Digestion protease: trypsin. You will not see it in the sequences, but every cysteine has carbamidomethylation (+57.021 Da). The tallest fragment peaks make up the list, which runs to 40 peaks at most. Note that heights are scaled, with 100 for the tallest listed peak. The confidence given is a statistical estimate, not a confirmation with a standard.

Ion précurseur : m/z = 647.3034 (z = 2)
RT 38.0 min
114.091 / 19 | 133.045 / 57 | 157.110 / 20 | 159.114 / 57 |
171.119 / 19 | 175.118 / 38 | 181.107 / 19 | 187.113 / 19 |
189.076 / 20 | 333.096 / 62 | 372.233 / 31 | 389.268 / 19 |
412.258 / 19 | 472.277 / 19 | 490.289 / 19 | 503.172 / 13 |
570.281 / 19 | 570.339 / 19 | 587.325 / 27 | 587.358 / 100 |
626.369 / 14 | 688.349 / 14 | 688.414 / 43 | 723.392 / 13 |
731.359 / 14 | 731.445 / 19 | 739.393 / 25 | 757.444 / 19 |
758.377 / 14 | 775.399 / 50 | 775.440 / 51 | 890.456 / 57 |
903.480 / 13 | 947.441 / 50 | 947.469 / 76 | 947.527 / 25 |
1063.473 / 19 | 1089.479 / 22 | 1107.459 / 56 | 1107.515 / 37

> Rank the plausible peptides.
SVCGDSTPTLTR (prob. 0.99)

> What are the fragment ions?
a2 = 159.114, y1 = 175.118, y4 = 490.289, y5 = 587.358, y7 = 775.440, y8 = 890.456, y9 = 947.469, y10-H2O = 1089.479, y10 = 1107.515

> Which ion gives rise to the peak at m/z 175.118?
The peak at m/z 175.118 is y1: the last residue (R), charge 1+.